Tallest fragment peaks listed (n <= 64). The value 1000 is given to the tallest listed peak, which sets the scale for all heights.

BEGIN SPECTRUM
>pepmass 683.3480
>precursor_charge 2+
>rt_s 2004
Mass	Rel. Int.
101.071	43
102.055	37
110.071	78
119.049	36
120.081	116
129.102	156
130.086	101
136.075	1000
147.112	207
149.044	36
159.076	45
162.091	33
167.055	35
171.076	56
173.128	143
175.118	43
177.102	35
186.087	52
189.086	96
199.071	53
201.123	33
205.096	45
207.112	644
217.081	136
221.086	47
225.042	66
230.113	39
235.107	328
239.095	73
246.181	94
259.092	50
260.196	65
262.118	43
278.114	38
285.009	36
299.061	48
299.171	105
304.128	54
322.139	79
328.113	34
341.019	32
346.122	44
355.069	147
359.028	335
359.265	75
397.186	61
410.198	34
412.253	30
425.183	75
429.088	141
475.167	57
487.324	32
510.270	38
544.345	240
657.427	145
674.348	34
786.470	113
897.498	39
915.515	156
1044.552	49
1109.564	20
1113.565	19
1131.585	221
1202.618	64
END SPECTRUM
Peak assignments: [(101.07, "immonium Q"), (102.06, "immonium E"), (129.10, "y1-H2O"), (130.09, "y1-NH3"), (136.08, "immonium Y"), (147.11, "y1"), (159.08, "internal AS"), (186.09, "internal GQ"), (189.09, "internal SE-CO"), (199.07, "internal SE-H2O"), (207.11, "a2"), (217.08, "internal SE"), (235.11, "b2"), (246.18, "y2"), (259.09, "internal EE"), (299.17, "internal IGQ"), (304.13, "b3-H2O"), (322.14, "b3"), (328.11, "internal SEE-H2O"), (346.12, "internal SEE"), (359.27, "y3"), (412.25, "internal IGQL"), (475.17, "internal SEEE"), (487.32, "y4"), (544.35, "y5"), (657.43, "y6"), (674.35, "precursor-H2O²⁺"), (786.47, "y7"), (897.50, "y8-H2O"), (915.52, "y8"), (1044.55, "y9"), (1131.59, "y10"), (1202.62, "y11")]
Top hit: YASEEEIGQLVK (0.99)
Formula: C60H96N14O22
Intensity explained: 69%
From protein: Uroporphyrinogen decarboxylase (UROD, P06132)
Taxon: Homo sapiens
Residues whose order the peaks leave open: none

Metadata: Species sampled: Homo sapiens. Conditions of this sample: run type: fraction series; strain: MHCC97H; material: cells; health: hepatocellular carcinoma; method: Q Exactive, data-dependent LC-MS/MS. Acquired with HCD fragmentation.